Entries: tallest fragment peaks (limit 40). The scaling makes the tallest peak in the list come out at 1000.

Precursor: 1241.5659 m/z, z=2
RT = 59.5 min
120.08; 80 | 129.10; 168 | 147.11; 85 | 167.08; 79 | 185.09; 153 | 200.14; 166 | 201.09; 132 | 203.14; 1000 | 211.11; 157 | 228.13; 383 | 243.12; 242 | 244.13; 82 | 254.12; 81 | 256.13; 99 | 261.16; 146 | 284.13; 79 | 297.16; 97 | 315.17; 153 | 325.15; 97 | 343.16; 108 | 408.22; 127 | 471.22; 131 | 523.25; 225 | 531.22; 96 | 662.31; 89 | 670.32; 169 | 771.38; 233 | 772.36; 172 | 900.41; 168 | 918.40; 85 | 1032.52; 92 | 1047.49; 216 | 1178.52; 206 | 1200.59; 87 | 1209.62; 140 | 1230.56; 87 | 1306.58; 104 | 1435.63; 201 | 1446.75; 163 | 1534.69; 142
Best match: NLSPSASQYVEQMFETFDFNK
Reliability: near certain, 99%
Mods: none; Chemical formula: C111H160N26O37S; Precursor error: +0.6 ppm; Share of listed intensity explained: 55%; Observed mass: 2481.117 Da
Annotation:
mz,ion
147.11,y1
261.16,y2
408.22,y3
523.25,y4
670.32,y5
771.38,y6
900.41,y7
1047.49,y8
1178.52,y9
1306.58,y10
1534.69,y12
228.13,b2
315.17,b3
129.10,y1-H2O
211.11,b2-NH3
297.16,b3-H2O
200.14,a2
167.08,int. SP-H2O
185.09,int. SP
256.13,int. PSA
343.16,int. SPSA
471.22,int. PSASQ
120.08,imm. F

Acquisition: Sample details: run type: standard. Note that fragmentation was by HCD. Sample: chemically synthesised peptides.